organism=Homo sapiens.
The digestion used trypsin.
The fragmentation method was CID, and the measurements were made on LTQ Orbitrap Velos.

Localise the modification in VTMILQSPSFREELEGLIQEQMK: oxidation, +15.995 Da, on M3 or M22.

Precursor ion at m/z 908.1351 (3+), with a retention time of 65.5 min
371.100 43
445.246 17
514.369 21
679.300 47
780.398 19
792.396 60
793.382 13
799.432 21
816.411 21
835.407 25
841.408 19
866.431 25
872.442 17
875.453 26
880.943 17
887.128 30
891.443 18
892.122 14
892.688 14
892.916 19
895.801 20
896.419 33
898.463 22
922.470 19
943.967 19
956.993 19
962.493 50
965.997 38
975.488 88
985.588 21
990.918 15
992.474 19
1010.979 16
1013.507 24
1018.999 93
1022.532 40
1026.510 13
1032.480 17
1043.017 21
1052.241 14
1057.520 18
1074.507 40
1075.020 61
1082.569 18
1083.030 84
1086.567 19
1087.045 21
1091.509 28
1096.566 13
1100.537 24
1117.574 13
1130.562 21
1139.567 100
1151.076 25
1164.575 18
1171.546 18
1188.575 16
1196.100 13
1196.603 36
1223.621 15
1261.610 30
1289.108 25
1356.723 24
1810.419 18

M22 fits y16^2 at 975.488, y17^2 at 1018.999 and y19^2 at 1139.567; the alternative, M3, fails to. M22 carries the modification: VTMILQSPSFREELEGLIQEQM(+15.99)K.

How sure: near certain
Explained peaks: [(445.246, "b4"), (679.300, "y5"), (792.396, "y6"), (816.411, "b14^2"), (872.442, "b15-NH3^2"), (880.943, "b15^2"), (956.993, "b17-H2O^2"), (962.493, "y8"), (965.997, "b17^2"), (975.488, "y16^2"), (1018.999, "y17^2"), (1022.532, "b18^2"), (1074.507, "y9-NH3"), (1083.030, "y18^2"), (1086.567, "b19^2"), (1130.562, "y19-H2O^2"), (1139.567, "y19^2"), (1151.076, "b20^2"), (1196.100, "y20^2"), (1196.603, "y20^2 iso1")]